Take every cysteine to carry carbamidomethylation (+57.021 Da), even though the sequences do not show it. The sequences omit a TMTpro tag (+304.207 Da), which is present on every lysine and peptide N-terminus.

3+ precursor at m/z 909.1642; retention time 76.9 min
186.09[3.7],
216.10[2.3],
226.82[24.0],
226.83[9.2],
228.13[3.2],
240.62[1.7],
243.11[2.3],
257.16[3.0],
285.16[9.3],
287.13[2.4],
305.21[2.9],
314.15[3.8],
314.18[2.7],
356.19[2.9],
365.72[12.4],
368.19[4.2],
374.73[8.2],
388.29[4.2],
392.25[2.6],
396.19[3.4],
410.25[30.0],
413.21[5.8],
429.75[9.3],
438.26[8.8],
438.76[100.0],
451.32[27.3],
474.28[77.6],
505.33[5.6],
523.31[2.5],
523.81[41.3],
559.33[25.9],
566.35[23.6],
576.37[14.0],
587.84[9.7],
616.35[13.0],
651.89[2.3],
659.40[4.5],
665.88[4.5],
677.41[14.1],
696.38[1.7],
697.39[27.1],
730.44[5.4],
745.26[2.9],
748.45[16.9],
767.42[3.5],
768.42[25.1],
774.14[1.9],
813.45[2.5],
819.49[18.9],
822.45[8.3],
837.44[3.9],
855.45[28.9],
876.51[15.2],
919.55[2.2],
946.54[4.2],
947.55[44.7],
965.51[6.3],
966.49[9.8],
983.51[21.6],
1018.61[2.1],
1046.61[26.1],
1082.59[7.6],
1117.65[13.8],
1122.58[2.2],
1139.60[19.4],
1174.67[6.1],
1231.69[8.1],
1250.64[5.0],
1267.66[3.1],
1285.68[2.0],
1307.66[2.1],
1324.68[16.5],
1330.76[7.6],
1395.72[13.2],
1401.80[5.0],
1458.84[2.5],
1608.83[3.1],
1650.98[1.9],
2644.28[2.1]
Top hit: SLATAAGAVAGGVAGQGVQSAMN[Deamidated]K, probability 99%
Modified residues: deamidation on N23
Precursor mass error: -0.7 ppm
Bond coverage: 23 of 23
Measured neutral mass: 2724.471 Da
Stretches of unproven order: none
Assignments:
186.09: internal-GQ
216.10: internal-QS
228.13: internal-VQ
243.11: internal-GQG
285.16: internal-QGV
287.13: internal-QSA
305.21: intact tag
314.15: internal-AGQG
356.19: internal-VAGQ
392.25: b1
413.21: internal-QGVQ
451.32: y1
505.33: b2
566.35: y2
576.37: b3
659.40: b4-H2O
677.41: b4
697.39: y3
730.44: b5-H2O
748.45: b5
768.42: y4
819.49: b6
837.44: y5-H2O
855.45: y5
876.51: b7
919.55: a8
947.55: b8
965.51: y6-H2O
966.49: y6-NH3
983.51: y6
1018.61: a9
1046.61: b9
1082.59: y7
1117.65: b10
1122.58: y8-NH3
1139.60: y8
1174.67: b11
1231.69: b12
1250.64: y9-NH3
1267.66: y9
1307.66: y10-NH3
1324.68: y10
1330.76: b13
1395.72: y11
1401.80: b14
1608.83: y14

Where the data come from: The digest was prepared with trypsin. Mass spectrometer: Orbitrap Fusion Lumos.